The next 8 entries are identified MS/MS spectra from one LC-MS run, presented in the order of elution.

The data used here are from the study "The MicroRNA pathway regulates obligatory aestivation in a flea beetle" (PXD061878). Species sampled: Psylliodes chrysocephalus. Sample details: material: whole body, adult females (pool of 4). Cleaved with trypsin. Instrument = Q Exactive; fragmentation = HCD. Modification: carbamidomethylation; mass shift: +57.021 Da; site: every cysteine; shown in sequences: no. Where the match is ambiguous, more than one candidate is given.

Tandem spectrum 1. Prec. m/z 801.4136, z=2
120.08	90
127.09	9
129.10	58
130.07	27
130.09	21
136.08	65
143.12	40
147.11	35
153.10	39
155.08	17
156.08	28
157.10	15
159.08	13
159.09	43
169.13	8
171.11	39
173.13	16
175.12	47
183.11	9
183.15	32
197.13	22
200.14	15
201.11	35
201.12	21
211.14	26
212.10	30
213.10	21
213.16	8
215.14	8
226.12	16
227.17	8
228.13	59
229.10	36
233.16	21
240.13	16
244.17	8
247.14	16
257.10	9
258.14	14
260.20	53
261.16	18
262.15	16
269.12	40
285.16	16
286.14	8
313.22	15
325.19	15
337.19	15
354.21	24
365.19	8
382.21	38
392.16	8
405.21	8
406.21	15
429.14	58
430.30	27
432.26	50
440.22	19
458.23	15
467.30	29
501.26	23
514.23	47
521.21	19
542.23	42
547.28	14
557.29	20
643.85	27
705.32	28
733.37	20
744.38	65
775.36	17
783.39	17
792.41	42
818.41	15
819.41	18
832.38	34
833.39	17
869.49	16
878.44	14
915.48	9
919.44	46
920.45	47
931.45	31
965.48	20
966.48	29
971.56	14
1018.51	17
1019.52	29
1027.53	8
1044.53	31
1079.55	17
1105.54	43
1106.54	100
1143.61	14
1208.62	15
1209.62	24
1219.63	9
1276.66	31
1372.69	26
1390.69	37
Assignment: LPN[+0.9840]GISVWWDGISR isolated at M+1 (85%) or anything else (15%)
Modifications: deamidation on N3
Explained intensity: 26%
Fragment ions: 159.09 -> imm. W, 175.12 -> y1, 183.15 -> a2, 211.14 -> b2, 262.15 -> y2, 365.19 -> b4-H2O, 432.26 -> y4, 547.28 -> y5, 733.37 -> y6, 744.38 -> y13++, 792.41 -> precursor-NH3++, 919.44 -> y7, 920.45 -> y7 isotope, 1018.51 -> y8, 1019.52 -> y8 isotope, 1105.54 -> y9, 1106.54 -> y9 isotope, 1390.69 -> y12

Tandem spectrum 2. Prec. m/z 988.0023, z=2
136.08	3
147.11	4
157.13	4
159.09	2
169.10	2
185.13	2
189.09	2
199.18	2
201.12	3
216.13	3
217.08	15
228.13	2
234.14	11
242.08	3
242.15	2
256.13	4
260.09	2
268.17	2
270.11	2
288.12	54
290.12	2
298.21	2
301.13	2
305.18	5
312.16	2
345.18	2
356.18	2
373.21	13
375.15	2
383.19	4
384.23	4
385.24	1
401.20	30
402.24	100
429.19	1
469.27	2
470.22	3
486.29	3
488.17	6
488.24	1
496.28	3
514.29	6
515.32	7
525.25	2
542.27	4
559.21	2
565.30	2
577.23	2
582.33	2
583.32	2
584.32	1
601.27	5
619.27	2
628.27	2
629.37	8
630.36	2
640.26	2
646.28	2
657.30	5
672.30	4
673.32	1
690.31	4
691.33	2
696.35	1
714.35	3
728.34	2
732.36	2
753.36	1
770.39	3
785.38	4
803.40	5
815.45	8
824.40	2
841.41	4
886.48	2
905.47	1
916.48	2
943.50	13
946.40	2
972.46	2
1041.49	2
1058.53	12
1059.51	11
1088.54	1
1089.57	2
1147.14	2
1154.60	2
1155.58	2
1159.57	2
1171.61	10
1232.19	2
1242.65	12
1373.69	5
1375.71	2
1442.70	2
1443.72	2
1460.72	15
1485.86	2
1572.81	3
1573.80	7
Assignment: SEAIISMALDGAWNIPASK isolated at M+1 (99%)
Modifications: none
Explained intensity: 76%
Fragment ions: 147.11 -> y1, 157.13 -> int AI-CO, 159.09 -> imm. W, 169.10 -> int PA, 185.13 -> int AI, 189.09 -> a2, 201.12 -> int IS, 216.13 -> y2-H2O, 217.08 -> b2, 228.13 -> int NI, 234.14 -> y2, 256.13 -> int PAS, 270.11 -> b3-H2O, 288.12 -> b3, 290.12 -> int SMA, 298.21 -> int AII, 301.13 -> int WN, 305.18 -> y3, 373.21 -> a4, 383.19 -> b4-H2O, 384.23 -> y4-H2O, 401.20 -> b4, 402.24 -> y4, 429.19 -> int GAWN, 486.29 -> a5, 496.28 -> b5-H2O, 514.29 -> b5, 515.32 -> y5, 629.37 -> y6, 714.35 -> b7-H2O, 732.36 -> b7, 785.38 -> b8-H2O, 803.40 -> b8, 815.45 -> y7, 886.48 -> y8, 916.48 -> b9, 943.50 -> y9, 1058.53 -> y10, 1088.54 -> b11, 1159.57 -> b12, 1171.61 -> y11, 1242.65 -> y12, 1373.69 -> y13, 1442.70 -> y14-H2O, 1443.72 -> y14-H2O isotope, 1460.72 -> y14, 1573.80 -> y15

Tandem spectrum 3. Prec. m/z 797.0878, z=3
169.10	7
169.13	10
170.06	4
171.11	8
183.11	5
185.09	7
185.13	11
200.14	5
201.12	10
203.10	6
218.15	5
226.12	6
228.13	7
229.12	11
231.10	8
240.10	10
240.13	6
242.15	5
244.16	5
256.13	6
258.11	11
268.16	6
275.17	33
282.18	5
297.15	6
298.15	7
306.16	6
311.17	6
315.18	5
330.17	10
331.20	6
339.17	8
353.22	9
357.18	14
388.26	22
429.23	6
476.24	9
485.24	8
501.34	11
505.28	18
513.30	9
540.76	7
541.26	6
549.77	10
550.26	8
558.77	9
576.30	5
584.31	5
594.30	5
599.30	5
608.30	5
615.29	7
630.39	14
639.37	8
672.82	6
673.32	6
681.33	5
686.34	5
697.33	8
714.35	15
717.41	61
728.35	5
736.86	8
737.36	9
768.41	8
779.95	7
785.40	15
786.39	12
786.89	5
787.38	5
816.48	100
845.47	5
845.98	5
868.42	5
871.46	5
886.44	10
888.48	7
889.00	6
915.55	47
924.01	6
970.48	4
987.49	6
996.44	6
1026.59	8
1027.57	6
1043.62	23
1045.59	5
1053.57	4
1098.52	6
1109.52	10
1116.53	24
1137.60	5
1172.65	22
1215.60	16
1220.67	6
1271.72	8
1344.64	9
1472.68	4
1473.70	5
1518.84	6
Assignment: WKGENVATTEVEQVVSEIIGAK isolated at M+2 (99%)
Modifications: none
Explained intensity: 70%
Fragment ions: 171.11 -> int VA, 185.09 -> int TT-H2O, 200.14 -> y2-H2O, 201.12 -> y2-NH3, 203.10 -> int TT, 218.15 -> y2, 228.13 -> int QV, 229.12 -> int EV, 231.10 -> int TE, 240.10 -> int EQ-H2O, 242.15 -> int IGA, 258.11 -> int EQ, 275.17 -> y3, 298.15 -> b2-NH3, 315.18 -> b2, 330.17 -> int TEV, 339.17 -> int VEQ-H2O, 357.18 -> int VEQ, 388.26 -> y4, 429.23 -> int VSEI, 485.24 -> b9-H2O++, 501.34 -> y5, 513.30 -> y10-H2O++, 549.77 -> b10-H2O++, 550.26 -> b10-NH3++, 558.77 -> b10++, 599.30 -> b11-H2O++, 608.30 -> b11++, 615.29 -> b5, 630.39 -> y6, 672.82 -> b12++, 673.32 -> b12++ isotope, 697.33 -> b6-NH3, 714.35 -> b6, 717.41 -> y7, 728.35 -> b13-NH3++, 736.86 -> b13++, 737.36 -> b13++ isotope, 785.40 -> b7, 786.39 -> b14++, 816.48 -> y8, 886.44 -> b8, 915.55 -> y9, 987.49 -> b9, 1026.59 -> y10-NH3, 1043.62 -> y10, 1098.52 -> b10-H2O, 1116.53 -> b10, 1172.65 -> y11, 1215.60 -> b11, 1271.72 -> y12, 1344.64 -> b12

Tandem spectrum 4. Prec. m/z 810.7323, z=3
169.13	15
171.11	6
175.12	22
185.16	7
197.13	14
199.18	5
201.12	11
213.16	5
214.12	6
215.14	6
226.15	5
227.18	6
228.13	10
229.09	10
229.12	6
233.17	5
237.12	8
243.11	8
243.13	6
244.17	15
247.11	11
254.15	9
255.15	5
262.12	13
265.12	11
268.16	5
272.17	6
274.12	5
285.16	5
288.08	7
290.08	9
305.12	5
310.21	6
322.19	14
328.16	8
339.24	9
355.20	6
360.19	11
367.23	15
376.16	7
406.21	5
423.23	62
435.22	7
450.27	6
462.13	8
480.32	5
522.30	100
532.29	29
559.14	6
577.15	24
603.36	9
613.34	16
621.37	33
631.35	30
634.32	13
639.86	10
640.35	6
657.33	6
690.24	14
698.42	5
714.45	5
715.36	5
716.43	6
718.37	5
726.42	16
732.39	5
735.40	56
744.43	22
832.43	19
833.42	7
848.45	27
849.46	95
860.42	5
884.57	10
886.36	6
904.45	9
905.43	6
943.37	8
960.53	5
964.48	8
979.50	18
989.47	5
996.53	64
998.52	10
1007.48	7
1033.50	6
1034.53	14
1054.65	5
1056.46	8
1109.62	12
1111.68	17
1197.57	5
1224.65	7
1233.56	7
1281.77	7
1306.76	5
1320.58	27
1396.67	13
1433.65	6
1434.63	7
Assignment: YTLGPVICEGDDLFNNVVTFR isolated at M+1 (99%)
Modifications: only the fixed ones
Explained intensity: 66%
Fragment ions: 169.13 -> int PV-CO, 171.11 -> int LG, 175.12 -> y1, 185.16 -> int VI-CO, 197.13 -> int PV, 201.12 -> int VT, 213.16 -> int VI, 214.12 -> int NV, 215.14 -> int TL, 229.09 -> int NN, 229.12 -> int DL, 237.12 -> a2, 247.11 -> b2-H2O, 254.15 -> int GPV, 262.12 -> int FN, 265.12 -> b2, 268.16 -> int LGP, 274.12 -> int IC, 288.08 -> int GDD, 290.08 -> int CE, 310.21 -> int PVI, 322.19 -> y2, 328.16 -> int NNV, 360.19 -> b3-H2O, 367.23 -> int LGPV, 376.16 -> int FNN, 406.21 -> y3-NH3, 423.23 -> y3, 435.22 -> b4, 462.13 -> int CEGD, 522.30 -> y4, 532.29 -> b5, 603.36 -> y5-H2O, 613.34 -> b6-H2O, 621.37 -> y5, 631.35 -> b6, 726.42 -> b7-H2O, 744.43 -> b7, 832.43 -> y7-NH3, 849.46 -> y7, 904.45 -> b8, 979.50 -> y8-NH3, 989.47 -> y17-NH3++, 996.53 -> y8, 1033.50 -> b9, 1109.62 -> y9, 1224.65 -> y10, 1320.58 -> b12, 1396.67 -> y12, 1433.65 -> b13

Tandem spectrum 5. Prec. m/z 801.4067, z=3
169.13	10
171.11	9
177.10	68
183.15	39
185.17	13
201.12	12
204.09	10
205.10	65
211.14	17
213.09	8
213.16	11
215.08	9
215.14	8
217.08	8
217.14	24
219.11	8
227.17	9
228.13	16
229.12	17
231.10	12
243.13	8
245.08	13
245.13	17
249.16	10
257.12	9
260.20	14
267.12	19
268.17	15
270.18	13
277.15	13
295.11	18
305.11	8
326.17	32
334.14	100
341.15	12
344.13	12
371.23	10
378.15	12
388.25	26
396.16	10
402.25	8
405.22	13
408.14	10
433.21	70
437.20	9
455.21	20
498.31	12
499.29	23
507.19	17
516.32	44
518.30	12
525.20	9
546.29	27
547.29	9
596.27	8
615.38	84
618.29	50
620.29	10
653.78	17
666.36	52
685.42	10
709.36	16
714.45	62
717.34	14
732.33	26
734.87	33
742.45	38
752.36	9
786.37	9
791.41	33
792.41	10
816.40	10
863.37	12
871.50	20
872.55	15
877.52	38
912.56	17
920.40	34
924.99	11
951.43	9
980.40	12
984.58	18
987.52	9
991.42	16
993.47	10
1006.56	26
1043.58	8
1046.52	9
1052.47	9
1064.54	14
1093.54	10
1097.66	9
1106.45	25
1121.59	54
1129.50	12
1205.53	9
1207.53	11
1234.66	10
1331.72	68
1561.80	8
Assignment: GFEVIYMTEPIDEYVVQQLK isolated at M+1 (99%)
Modifications: none
Explained intensity: 60%
Fragment ions: 177.10 -> a2, 183.15 -> int PI-CO, 185.17 -> int VI-CO, 201.12 -> int EV-CO, 205.10 -> b2, 211.14 -> int PI, 213.09 -> int TE-H2O, 213.16 -> int VI, 217.08 -> int DE-CO, 228.13 -> int VQ, 229.12 -> int EV, 231.10 -> int TE, 245.08 -> int DE, 249.16 -> int IY-CO, 257.12 -> int QQ, 260.20 -> y2, 267.12 -> int YM-CO, 277.15 -> int IY, 295.11 -> int YM, 326.17 -> int PID, 334.14 -> b3, 371.23 -> y3-NH3, 378.15 -> int YMT-H2O, 388.25 -> y3, 396.16 -> int YMT, 405.22 -> a4, 408.14 -> int DEY, 433.21 -> b4, 455.21 -> int EPID, 499.29 -> y4-NH3, 516.32 -> y4, 525.20 -> int YMTE, 546.29 -> b5, 615.38 -> y5, 666.36 -> y11++, 709.36 -> b6, 714.45 -> y6, 877.52 -> y7, 1006.56 -> y8, 1052.47 -> b9-H2O, 1121.59 -> y9, 1234.66 -> y10, 1331.72 -> y11, 1561.80 -> y13

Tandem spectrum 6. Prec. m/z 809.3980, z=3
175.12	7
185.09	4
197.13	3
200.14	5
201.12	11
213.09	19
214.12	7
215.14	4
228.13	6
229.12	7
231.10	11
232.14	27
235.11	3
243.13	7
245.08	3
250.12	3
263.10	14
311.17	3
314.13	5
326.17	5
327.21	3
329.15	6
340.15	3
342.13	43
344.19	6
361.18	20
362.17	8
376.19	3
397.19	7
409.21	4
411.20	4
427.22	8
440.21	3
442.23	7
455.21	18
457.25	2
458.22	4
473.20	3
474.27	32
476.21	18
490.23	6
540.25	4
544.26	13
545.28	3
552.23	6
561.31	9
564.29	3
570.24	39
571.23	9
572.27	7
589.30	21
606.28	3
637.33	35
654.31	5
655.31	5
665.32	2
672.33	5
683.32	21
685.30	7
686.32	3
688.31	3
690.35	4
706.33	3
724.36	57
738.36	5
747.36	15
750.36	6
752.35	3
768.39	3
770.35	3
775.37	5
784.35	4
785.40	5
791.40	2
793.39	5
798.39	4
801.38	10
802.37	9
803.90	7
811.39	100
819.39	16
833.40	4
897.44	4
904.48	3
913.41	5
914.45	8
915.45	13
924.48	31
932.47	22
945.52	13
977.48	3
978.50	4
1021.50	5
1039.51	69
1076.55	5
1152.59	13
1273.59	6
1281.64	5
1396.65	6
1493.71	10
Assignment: FDVNITELPDEIDLSSYIEGR isolated at M+1 (99%)
Modifications: none
Explained intensity: 80%
Fragment ions: 175.12 -> y1, 185.09 -> int PD-CO, 197.13 -> int IT-H2O, 200.14 -> int NI-CO, 201.12 -> int LS, 213.09 -> int PD, 214.12 -> int VN, 215.14 -> int IT, 228.13 -> int NI, 229.12 -> int ID, 231.10 -> int TE, 232.14 -> y2, 235.11 -> a2, 243.13 -> int EL, 245.08 -> int DE, 263.10 -> b2, 326.17 -> int LPD, 329.15 -> int DVN, 342.13 -> int PDE, 361.18 -> y3, 362.17 -> b3, 442.23 -> int DVNI, 455.21 -> int ELPD, 458.22 -> int NITE, 474.27 -> y4, 476.21 -> b4, 561.31 -> a5, 570.24 -> int PDEID, 572.27 -> b5-NH3, 589.30 -> b5, 637.33 -> y5, 672.33 -> b6-H2O, 683.32 -> int PDEIDL, 690.35 -> b6, 724.36 -> y6, 738.36 -> y13-H2O++, 747.36 -> y13++, 793.39 -> y7-H2O, 801.38 -> b7-H2O, 802.37 -> b7-NH3, 803.90 -> y14++, 811.39 -> y7, 819.39 -> b7, 904.48 -> a8, 915.45 -> b8-NH3, 924.48 -> y8, 932.47 -> b8, 1021.50 -> y9-H2O, 1039.51 -> y9, 1152.59 -> y10, 1273.59 -> b11, 1281.64 -> y11, 1396.65 -> y12, 1493.71 -> y13

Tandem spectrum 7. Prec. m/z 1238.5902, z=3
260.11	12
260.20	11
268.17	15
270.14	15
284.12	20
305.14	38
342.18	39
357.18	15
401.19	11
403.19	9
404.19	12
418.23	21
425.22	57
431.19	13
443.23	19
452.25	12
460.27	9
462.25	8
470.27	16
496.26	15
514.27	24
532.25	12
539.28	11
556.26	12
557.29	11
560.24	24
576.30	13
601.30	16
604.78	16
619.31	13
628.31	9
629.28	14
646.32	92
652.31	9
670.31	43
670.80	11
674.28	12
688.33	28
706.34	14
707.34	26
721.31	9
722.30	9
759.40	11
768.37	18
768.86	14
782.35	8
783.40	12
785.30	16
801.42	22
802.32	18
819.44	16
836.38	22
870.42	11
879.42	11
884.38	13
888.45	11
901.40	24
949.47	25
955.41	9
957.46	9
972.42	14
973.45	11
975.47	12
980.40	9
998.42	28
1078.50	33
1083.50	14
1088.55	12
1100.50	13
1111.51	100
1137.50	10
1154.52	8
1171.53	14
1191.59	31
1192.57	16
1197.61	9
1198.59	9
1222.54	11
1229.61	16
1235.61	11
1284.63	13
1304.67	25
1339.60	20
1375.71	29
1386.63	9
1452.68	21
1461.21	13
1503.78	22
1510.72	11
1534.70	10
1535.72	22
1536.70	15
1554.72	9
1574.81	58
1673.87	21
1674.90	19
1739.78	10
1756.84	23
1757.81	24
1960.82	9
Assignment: SLSSLSMISSIEWMQFQPPAEHSYSELPMLTAN isolated at M+2 (90%)
Modifications: none
Explained intensity: 29%
Fragment ions: 270.14 -> b3-H2O, 305.14 -> y3, 342.18 -> int LPM, 357.18 -> b4-H2O, 404.19 -> int QFQ, 418.23 -> y4, 443.23 -> int PMLT, 470.27 -> b5-H2O, 532.25 -> y5-NH3, 557.29 -> b6-H2O, 628.31 -> y6-H2O, 646.32 -> y6, 688.33 -> b7-H2O, 706.34 -> b7, 707.34 -> b7 isotope, 759.40 -> y7, 801.42 -> b8-H2O, 819.44 -> b8, 888.45 -> y8, 957.46 -> y9-H2O, 975.47 -> y9, 1088.55 -> b11-H2O, 1137.50 -> y20-NH3++, 1235.61 -> b12, 1534.70 -> b14-H2O, 1739.78 -> y16-NH3, 1756.84 -> y16

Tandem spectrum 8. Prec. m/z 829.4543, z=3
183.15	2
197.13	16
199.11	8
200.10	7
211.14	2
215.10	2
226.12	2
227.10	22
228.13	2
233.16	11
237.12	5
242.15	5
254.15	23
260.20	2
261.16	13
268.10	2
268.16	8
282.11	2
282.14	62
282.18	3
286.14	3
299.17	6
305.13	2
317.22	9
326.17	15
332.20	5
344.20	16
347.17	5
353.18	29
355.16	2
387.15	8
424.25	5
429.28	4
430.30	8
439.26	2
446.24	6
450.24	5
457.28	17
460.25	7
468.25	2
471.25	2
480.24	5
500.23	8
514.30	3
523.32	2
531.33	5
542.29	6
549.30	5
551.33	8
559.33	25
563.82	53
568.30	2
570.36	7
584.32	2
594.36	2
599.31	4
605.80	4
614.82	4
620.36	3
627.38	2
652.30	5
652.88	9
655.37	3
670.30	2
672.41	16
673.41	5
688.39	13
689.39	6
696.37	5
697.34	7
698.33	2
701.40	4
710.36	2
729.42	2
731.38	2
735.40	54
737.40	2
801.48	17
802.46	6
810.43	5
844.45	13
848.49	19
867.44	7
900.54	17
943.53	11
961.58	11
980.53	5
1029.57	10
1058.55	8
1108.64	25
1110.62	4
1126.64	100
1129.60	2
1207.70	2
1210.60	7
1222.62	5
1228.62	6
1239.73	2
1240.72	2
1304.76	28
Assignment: IFAQVLGDVDSTLPEVLEELGIK isolated at M+1 (99%)
Modifications: none
Explained intensity: 51%
Fragment ions: 183.15 -> int LP-CO, 199.11 -> int PE-CO, 200.10 -> int AQ, 211.14 -> int LP, 215.10 -> int DV, 227.10 -> int PE, 228.13 -> int QV, 233.16 -> a2, 260.20 -> y2, 261.16 -> b2, 299.17 -> int AQV, 317.22 -> y3, 326.17 -> int PEV, 332.20 -> b3, 347.17 -> int FAQ, 387.15 -> int GDVD, 430.30 -> y4, 439.26 -> int LPEV, 446.24 -> int FAQV, 460.25 -> b4, 471.25 -> int EVLE, 531.33 -> a5, 542.29 -> b5-NH3, 559.33 -> b5, 563.82 -> y10++, 568.30 -> int PEVLE, 620.36 -> y11++, 655.37 -> b6-NH3, 672.41 -> b6, 688.39 -> y6, 697.34 -> int PEVLEE, 729.42 -> b7, 801.48 -> y7, 844.45 -> b8, 900.54 -> y8, 943.53 -> b9, 1029.57 -> y9, 1058.55 -> b10, 1108.64 -> y10-H2O, 1126.64 -> y10, 1228.62 -> b12-H2O, 1239.73 -> y11, 1240.72 -> y11 isotope